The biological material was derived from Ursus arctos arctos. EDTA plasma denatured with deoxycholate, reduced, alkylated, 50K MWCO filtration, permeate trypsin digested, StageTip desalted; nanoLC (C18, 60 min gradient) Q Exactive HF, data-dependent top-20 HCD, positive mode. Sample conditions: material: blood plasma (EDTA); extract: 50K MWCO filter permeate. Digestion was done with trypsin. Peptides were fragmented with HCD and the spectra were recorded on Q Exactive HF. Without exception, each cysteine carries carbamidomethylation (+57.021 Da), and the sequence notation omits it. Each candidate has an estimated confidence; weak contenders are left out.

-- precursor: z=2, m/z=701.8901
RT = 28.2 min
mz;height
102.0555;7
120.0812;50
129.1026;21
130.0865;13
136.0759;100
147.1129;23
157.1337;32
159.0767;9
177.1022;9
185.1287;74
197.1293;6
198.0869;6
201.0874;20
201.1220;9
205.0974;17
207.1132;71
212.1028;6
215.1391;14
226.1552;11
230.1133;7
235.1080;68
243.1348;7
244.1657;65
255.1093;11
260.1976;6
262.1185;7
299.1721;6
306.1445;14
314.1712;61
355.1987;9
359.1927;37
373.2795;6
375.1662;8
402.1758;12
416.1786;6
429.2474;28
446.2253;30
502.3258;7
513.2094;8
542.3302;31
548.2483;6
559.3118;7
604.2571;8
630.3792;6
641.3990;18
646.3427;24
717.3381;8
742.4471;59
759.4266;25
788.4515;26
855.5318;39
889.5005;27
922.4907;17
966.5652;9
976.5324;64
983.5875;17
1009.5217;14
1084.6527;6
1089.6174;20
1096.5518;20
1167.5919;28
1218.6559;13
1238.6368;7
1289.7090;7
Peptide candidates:
- IAELSTSAQEIIK 0.90
Modifications: none; Matched intensity: 29%; Cleavages seen: 10 of 12; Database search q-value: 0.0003; Precursor neutral mass: 1401.766 Da; Order taken from the database: I1-A2, S7-A8
Peak assignments: 102.0555 E immonium | 129.1026 y1-18 | 130.0865 y1-17 | 147.1129 y1 | 157.1337 a2 | 185.1287 b2 | 260.1976 y2 | 314.1712 b3 | 373.2795 y3 | 416.1786 internal-SAQE | 502.3258 y4 | 630.3792 y5 | 788.4515 y7 | 889.5005 y8 | 976.5324 y9 | 1089.6174 y10 | 1218.6559 y11
Further peaks fit a co-eluting peptide: YAASSYLSLSPDK/2 at m/z 701.35, with 235.1080 b2 | 306.1445 b3 | 359.1927 y3 | 446.2253 y4 | 559.3118 y5 | 646.3427 y6 | 759.4266 y7 | 922.4907 y8 | 1009.5217 y9 | 1096.5518 y10 | 1167.5919 y11